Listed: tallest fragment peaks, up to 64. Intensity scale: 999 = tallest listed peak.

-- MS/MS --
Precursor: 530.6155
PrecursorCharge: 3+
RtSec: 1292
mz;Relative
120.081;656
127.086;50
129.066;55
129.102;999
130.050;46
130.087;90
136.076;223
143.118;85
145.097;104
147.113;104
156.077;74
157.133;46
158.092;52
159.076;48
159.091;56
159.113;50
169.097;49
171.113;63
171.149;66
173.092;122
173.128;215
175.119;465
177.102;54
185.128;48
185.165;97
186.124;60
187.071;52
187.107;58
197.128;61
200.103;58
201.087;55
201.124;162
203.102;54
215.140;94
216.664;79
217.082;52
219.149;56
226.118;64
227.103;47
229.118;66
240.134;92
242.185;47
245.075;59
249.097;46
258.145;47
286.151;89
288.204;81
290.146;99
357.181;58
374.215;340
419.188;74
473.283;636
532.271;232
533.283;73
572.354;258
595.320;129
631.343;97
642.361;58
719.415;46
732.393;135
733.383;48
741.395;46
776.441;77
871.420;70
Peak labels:
  175.119 y1
  374.215 y3
  473.283 y4
  572.354 y5
  719.415 y6
  776.441 y7
  242.185 b2
  871.420 b8
  158.092 y1-NH3
  286.151 y2-NH3
  120.081 imm. F
Candidate sequences:
1. IKEQDEAGFVVAQR, 0.99
Formula: C69H112N20O23 | Cleavages seen: 7 of 13 | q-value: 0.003 | Protein: Uncharacterized protein (AA0117_g2692, A0A177DSR9) | Residues: 132-145 | Observed mass: 1588.825 Da | Cleavage: one end was not made by the enzyme

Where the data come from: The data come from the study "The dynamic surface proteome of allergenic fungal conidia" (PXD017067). Recorded for this sample: organism: Alternaria alternata; material: resting conidia. Proteolysis: trypsin. Measurements were performed with Q Exactive as the instrument.